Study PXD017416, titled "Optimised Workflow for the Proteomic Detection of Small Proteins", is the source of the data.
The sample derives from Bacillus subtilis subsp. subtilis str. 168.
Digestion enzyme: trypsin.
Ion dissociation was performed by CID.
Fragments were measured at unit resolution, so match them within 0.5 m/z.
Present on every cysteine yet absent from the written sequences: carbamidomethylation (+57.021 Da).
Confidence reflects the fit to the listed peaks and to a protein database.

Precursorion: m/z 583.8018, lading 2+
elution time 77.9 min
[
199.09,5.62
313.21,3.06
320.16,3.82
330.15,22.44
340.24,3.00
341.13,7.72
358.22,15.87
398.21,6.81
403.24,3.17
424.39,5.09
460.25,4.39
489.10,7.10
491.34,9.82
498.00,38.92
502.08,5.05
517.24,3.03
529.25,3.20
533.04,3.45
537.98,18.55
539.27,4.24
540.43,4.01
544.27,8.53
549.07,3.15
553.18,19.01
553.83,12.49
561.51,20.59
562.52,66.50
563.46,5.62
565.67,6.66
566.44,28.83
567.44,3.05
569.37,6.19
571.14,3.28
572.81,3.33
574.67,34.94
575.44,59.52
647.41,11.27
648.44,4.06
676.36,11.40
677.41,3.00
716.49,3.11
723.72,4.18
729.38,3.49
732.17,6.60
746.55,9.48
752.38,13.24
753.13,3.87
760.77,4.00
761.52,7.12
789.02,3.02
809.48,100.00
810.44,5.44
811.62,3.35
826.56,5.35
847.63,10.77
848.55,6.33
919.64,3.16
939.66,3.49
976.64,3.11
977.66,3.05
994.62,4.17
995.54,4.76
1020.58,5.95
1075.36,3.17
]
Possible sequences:
* [+43.0058]-EFTVRWGTK: 0.80
* something else: 0.20
Observed mass: 1165.589 Da
Interpreted peaks:
  498.00 y8^2
  574.67 precursor-18^2
  676.36 b5
  647.41 y5
  847.63 y7
  491.34 y4
  746.55 y6
  848.55 y7+i
  1020.58 b8
  424.39 y7^2
  994.62 y8
  320.16 b2
  729.38 y6-17
  403.24 b3-18
  919.64 b7
  976.64 y8-18
  677.41 b5+i